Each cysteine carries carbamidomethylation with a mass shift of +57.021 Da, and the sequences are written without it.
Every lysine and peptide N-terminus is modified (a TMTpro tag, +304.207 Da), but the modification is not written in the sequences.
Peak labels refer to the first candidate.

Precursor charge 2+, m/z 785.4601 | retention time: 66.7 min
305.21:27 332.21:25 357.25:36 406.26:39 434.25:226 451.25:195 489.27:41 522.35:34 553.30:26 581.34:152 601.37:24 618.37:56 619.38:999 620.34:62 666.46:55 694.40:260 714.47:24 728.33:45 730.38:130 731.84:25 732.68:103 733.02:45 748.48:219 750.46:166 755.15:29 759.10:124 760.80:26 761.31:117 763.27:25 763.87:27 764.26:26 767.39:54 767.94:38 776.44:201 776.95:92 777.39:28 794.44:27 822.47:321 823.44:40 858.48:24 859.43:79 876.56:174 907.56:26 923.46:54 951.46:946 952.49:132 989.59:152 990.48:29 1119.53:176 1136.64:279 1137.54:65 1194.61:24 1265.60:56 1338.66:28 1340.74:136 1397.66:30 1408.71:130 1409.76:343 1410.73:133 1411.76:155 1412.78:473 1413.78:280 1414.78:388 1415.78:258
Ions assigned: 619.38 is y3; 951.46 is b5; 822.47 is b4; 1136.64 is y7; 694.40 is b3; 434.25 is b1; 748.48 is y4; 776.44 is prec-H2O^2; 451.25 is y1; 1119.53 is b7; 876.56 is y5; 581.34 is b2; 989.59 is y6; 952.49 is b5 M+1; 730.38 is y4-H2O; 859.43 is y5-NH3; 1137.54 is y7 M+1; 620.34 is y3 M+1; 666.46 is a3; 923.46 is a5; 823.44 is b4 M+1; 406.26 is a1; 522.35 is y2; 990.48 is y6 M+1; 794.44 is a4; 553.30 is a2; 858.48 is y5-H2O; 601.37 is y3-H2O
Top hit: EFLQEPAK
Assignment confidence: almost certain, 99%
Mods: only the fixed ones
Molecular formula: C60[13C]14H118N12[15N]4O20
Calculated mass: 1568.9059 Da
Precursor mass error: -0.2 ppm
Organism: Streptomyces formicae
Neutral mass: 1568.906 Da
Order not fixed by the main ion series: none

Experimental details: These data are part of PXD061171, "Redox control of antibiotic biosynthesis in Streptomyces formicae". The sample is from Streptomyces formicae. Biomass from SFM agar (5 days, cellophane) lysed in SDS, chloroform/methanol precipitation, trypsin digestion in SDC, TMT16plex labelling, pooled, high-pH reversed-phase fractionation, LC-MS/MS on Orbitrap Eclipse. Conditions of this sample: material: whole-cell biomass; medium: SFM agar; time: 5 days growth. The digesting enzyme was trypsin. Spectra from Orbitrap Eclipse, fragmentation method CID. Low-resolution MS/MS; allow 0.5 m/z on fragment masses.